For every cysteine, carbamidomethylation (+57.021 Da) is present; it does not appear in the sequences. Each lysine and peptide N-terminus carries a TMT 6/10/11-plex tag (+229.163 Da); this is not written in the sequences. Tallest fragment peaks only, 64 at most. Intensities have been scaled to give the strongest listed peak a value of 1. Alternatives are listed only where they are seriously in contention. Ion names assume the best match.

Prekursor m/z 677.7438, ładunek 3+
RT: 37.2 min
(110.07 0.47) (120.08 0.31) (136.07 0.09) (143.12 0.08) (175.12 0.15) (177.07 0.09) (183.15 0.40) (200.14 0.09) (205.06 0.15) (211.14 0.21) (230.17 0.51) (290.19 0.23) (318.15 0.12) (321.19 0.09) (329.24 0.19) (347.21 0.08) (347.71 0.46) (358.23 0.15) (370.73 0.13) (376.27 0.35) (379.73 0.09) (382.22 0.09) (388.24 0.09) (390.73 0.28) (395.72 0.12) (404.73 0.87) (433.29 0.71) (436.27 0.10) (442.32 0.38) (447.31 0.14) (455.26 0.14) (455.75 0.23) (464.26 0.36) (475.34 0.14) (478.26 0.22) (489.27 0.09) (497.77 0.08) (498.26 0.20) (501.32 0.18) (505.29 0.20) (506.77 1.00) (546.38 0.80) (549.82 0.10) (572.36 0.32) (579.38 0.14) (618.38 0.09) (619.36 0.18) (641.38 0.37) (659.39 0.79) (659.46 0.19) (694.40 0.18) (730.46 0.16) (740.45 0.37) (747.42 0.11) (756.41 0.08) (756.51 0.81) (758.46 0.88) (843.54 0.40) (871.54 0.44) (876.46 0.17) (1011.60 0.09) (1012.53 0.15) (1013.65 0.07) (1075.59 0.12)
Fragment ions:
m/z 376.27: y1
m/z 433.29: y2
m/z 546.38: y3
m/z 659.46: y4
m/z 756.51: y5
m/z 843.54: y6
m/z 1013.65: y8
m/z 388.24: b2
m/z 501.32: b3
m/z 572.36: b4
m/z 659.39: b5
m/z 758.46: b6
m/z 871.54: b7
m/z 1075.59: b9
m/z 641.38: b5-H2O
m/z 740.45: b6-H2O
m/z 1011.60: b9-CH4SO
m/z 730.46: a6
m/z 177.07: int M[+15.9949]G-CO
m/z 183.15: int PI-CO
m/z 205.06: int M[+15.9949]G
m/z 211.14: int PI
m/z 318.15: int IM[+15.9949]G
m/z 230.17: cleaved tag
Suggested sequence: SALASVIM[+15.9949]GLSPILGK, 99%
PTMs: oxidation on M8; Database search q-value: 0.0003; Precursor neutral mass: 2030.210 Da

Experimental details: Digestion enzyme: trypsin. The fragments were produced by HCD.